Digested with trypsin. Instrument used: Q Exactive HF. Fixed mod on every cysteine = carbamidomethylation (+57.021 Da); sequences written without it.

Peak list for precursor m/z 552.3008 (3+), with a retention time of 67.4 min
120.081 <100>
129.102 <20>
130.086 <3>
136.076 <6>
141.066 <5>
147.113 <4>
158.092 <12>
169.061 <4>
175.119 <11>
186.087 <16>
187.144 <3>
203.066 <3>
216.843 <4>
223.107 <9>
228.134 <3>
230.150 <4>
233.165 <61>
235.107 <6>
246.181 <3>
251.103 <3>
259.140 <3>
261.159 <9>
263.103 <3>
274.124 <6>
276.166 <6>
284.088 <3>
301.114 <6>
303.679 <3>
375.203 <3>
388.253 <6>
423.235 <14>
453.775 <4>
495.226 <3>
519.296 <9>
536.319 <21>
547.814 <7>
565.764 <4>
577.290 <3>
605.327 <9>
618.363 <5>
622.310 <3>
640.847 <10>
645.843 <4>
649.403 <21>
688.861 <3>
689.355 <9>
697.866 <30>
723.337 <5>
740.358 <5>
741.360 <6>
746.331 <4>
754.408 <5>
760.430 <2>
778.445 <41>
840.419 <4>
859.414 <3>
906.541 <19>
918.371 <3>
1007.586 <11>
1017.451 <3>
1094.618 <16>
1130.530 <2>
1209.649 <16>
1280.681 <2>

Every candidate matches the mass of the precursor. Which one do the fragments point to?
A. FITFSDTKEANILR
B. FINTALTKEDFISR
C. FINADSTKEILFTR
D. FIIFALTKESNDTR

C, FINADSTKEILFTR. For the b and y ions, the match counts are 4 for A, 7 for B, 19 for C and 5 for D.

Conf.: 99%
Fragment annotation:
* 120.081 = imm(F)
* 233.165 = a2
* 778.445 = y6
* 697.866 = y12(2+)
* 649.403 = y5
* 536.319 = y4
* 906.541 = y7
* 186.087 = int. NA
* 1209.649 = y10
* 1094.618 = y9
* 423.235 = y3
* 158.092 = y1-NH3
* 1007.586 = y8
* 175.119 = y1
* 640.847 = y11(2+)
* 519.296 = y4-NH3
* 689.355 = y12-NH3(2+)
* 605.327 = y10(2+)
* 261.159 = b2
* 547.814 = y9(2+)
* 276.166 = y2
* 301.114 = int. NAD
* 754.408 = y13(2+)
* 453.775 = y7(2+)
* 230.150 = int. TK
* 688.861 = y12-H2O(2+)
* 228.134 = int. IN
* 259.140 = y2-NH3
* 375.203 = b3
* 203.066 = int. DS
* 760.430 = y6-H2O
* 1280.681 = y11